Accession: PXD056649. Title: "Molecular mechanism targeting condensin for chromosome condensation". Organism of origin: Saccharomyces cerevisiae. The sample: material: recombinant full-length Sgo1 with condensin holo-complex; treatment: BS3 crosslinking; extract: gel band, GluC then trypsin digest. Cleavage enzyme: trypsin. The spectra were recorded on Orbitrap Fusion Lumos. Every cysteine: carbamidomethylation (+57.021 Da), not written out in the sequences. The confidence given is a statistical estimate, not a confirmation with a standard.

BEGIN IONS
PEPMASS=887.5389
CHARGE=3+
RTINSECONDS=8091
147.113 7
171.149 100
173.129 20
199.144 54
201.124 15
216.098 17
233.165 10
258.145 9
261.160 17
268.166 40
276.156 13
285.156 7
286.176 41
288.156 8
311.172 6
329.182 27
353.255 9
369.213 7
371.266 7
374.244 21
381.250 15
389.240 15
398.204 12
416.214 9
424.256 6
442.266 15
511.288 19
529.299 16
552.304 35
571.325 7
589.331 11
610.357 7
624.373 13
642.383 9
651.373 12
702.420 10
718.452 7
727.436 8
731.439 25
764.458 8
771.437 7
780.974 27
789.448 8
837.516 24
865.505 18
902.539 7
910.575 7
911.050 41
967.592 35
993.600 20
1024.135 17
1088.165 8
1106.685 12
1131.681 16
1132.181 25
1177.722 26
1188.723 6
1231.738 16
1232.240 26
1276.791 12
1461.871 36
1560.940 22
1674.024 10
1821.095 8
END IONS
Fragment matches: 147.113 is y1; 171.149 is a2; 173.129 is internal SL-CO; 199.144 is b2; 201.124 is internal SL; 216.098 is internal SQ; 233.165 is internal LF-CO; 258.145 is y2-H2O; 261.160 is internal LF; 268.166 is b3-H2O; 276.156 is y2; 285.156 is internal VGQ; 286.176 is b3; 288.156 is internal SLS; 311.172 is internal LSQ-H2O; 329.182 is internal LSQ; 374.244 is internal LLF; 381.250 is b4-H2O; 389.240 is y3; 416.214 is internal SLSQ; 442.266 is internal LSQL; 552.304 is y4; 651.373 is y5; 727.436 is b7; 731.439 is y13++; 764.458 is y6; 780.974 is y14++; 837.516 is y15++; 865.505 is y7; 902.539 is y16-NH3++; 911.050 is y16++; 967.592 is y17++; 993.600 is y8; 1024.135 is y18++; 1088.165 is y19++; 1106.685 is y9; 1131.681 is y20++; 1132.181 is y20++ 13C; 1177.722 is y10; 1231.738 is y22++; 1232.240 is y22++ 13C; 1276.791 is y11; 1461.871 is y13; 1560.940 is y14; 1674.024 is y15; 1821.095 is y16
Top candidate: VVSLSQLLFIVGQVAIKTLVYLEK
Conf.: confident
Formula: C127H214N28O33 | Calculated mass: 2659.5928 Da | Precursor error: +0.8 ppm | Explained intensity: 85% | Bonds covered: 21 of 23 | Protein match: Condensin complex subunit 1 (YCS4, Q06156) | Species: Saccharomyces cerevisiae | Observed mass: 2659.595 Da